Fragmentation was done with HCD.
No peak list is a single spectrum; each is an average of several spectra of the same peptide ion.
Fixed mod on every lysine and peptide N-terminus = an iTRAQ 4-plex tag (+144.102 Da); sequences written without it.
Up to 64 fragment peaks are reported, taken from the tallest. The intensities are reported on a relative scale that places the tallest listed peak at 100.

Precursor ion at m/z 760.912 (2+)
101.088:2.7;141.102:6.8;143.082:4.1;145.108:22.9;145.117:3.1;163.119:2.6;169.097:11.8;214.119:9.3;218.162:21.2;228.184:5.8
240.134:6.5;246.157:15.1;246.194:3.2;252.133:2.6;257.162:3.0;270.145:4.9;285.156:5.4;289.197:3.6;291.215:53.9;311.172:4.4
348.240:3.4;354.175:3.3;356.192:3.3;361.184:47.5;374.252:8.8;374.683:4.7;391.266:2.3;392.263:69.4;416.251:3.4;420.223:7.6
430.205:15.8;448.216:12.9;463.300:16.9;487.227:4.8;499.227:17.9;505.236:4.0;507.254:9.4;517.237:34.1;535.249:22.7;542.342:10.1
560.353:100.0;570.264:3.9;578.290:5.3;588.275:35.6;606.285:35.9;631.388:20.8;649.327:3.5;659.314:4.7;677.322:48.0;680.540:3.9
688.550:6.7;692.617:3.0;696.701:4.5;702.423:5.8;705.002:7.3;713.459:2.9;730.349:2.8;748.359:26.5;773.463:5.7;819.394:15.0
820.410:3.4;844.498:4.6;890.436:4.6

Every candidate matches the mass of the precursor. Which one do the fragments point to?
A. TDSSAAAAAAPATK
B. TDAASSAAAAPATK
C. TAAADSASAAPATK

Final answer: A, TDSSAAAAAAPATK. The b and y ions that match come to 17 for A, 14 for B and 9 for C.

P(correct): 0.99
Fragment ions: 291.215 y1; 392.263 y2; 463.300 y3; 560.353 y4; 631.388 y5; 702.423 y6; 773.463 y7; 844.498 y8; 246.157 b1; 361.184 b2; 448.216 b3; 535.249 b4; 606.285 b5; 677.322 b6; 748.359 b7; 819.394 b8; 890.436 b9; 374.252 y2-H2O; 542.342 y4-H2O; 430.205 b3-H2O; 517.237 b4-H2O; 588.275 b5-H2O; 659.314 b6-H2O; 730.349 b7-H2O; 218.162 a1; 420.223 a3; 507.254 a4; 578.290 a5; 649.327 a6; 141.102 int AP-CO; 143.082 int AA; 169.097 int AP; 214.119 int AAA; 240.134 int AAP; 252.133 int PAT-H2O; 270.145 int PAT; 285.156 int AAAA; 311.172 int AAAP; 145.108 whole tag; 820.410 b8 13C